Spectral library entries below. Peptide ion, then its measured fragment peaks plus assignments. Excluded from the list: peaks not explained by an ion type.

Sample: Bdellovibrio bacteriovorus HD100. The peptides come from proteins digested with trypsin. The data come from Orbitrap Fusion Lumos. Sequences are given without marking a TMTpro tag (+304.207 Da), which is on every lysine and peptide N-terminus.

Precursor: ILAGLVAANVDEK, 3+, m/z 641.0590
214.118	2	internal-NV
242.150	2	internal-LAG
257.124	4	internal-AAN
285.155	1	internal-ANV
305.214	5	whole tag
356.191	2	internal-VAAN
390.303	3	a1
418.298	12	b1
451.319	24	y1
531.382	10	b2
562.351	7	y2-18
580.362	25	y2
602.419	8	b3
659.440	81	b4
677.379	4	y3-18
695.388	53	y3
744.529	9	a5
772.524	100	b5
776.446	2	y4-18
794.456	11	y4
843.596	2	a6
871.592	17	b6
891.475	4	y5-17
908.498	10	y5
942.630	8	b7
962.509	3	y6-17
979.537	4	y6
1013.669	3	b8
1033.546	3	y7-17
1050.573	3	y7
1127.706	2	b9
Match probability: 0.99

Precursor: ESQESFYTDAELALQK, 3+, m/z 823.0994
120.081	21	imm(F)
136.076	30	imm(Y)
201.087	9	internal-AE
217.082	11	internal-ES
247.108	5	internal-YT-18
265.118	4	internal-YT
288.119	13	internal-TDA
305.214	6	whole tag
314.171	6	internal-AEL
316.114	9	internal-DAE
362.135	10	internal-YTD-18
380.144	11	internal-YTD
417.161	11	internal-TDAE
434.259	14	b1
451.183	6	internal-YTDA
451.319	100	y1
521.289	7	b2
561.367	12	y2-18
562.350	29	y2-17
579.377	77	y2
649.345	22	b3
692.462	72	y3
763.498	46	y4
778.389	39	b4
847.409	41	b5-18
865.420	58	b5
876.583	20	y5
984.497	6	a6
994.478	24	b6-18
1005.619	6	y6
1012.489	85	b6
1175.553	29	b7
1276.599	7	b8
1391.630	8	b9
1392.626	9	b9 iso1
1591.704	7	b11
1592.700	8	b11 iso1
Match probability: 0.99

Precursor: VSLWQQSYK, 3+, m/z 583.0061
159.091	23	imm(W)
305.214	13	whole tag
376.286	3	a1
404.282	10	b1
451.319	100	y1
473.303	5	b2-18
491.314	22	b2
576.403	9	a3
586.387	8	b3-18
604.398	45	b3
614.382	18	y2
701.413	16	y3
790.476	14	b4
811.457	2	y4-18
812.446	5	y4-17
829.473	6	y4
918.536	5	b5
940.509	2	y5-17
Match probability: 0.99

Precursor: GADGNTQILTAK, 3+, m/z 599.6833
212.103	8	internal-TQ-18
215.138	4	internal-LT
230.113	13	internal-TQ
305.214	15	whole tag
362.235	11	b1
433.273	24	b2
451.320	79	y1
522.357	71	y2
548.299	41	b3
605.322	42	b4
623.404	100	y3
691.371	6	a5
718.477	7	y4-18
719.363	86	b5
736.488	53	y4
792.416	3	a6
802.398	16	b6-18
820.406	27	b6
849.571	11	y5
920.471	10	a7
930.457	9	b7-18
948.469	60	b7
1061.560	8	b8
Match probability: 0.99

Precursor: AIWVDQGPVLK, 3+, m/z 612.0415
155.081	11	internal-GP
159.091	10	imm(W)
169.133	28	internal-PV-28
197.128	12	internal-PV
215.102	3	internal-VD
244.092	5	internal-DQ
254.149	8	internal-GPV
305.215	5	whole tag
348.257	4	a1
376.251	31	b1
380.765	13	y4(2+)
401.182	3	internal-WVD
451.319	96	y1
461.340	7	a2
489.335	82	b2
564.403	100	y2
647.418	14	a3
663.471	20	y3
675.414	75	b3
746.488	5	a4
760.524	30	y4
774.481	33	b4
817.544	19	y5
889.507	31	b5
928.578	3	y6-17
989.578	2	a6
1017.567	10	b6
1056.579	3	b7-18
1057.570	3	b7-17
1060.635	2	y7
1074.588	23	b7
Match probability: 0.99

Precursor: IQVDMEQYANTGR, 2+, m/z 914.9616
305.214	22	whole tag
333.186	8	y3
390.303	38	a1
418.298	74	b1
430.203	11	y4-17
518.267	11	y5
518.360	6	a2
546.356	43	b2
645.425	15	b3
681.329	13	y6
760.451	46	b4
809.388	28	y7
891.491	14	b5
905.957	8	precursor-18(2+)
906.444	22	precursor-17(2+)
938.431	9	y8
1020.533	18	b6
1069.469	100	y9
1148.590	15	b7
1167.468	6	y10-17
1184.500	27	y10
1283.559	29	y11
1311.650	9	b8
1393.613	9	y12-18
1394.599	17	y12-17
1411.624	61	y12
Match probability: 0.99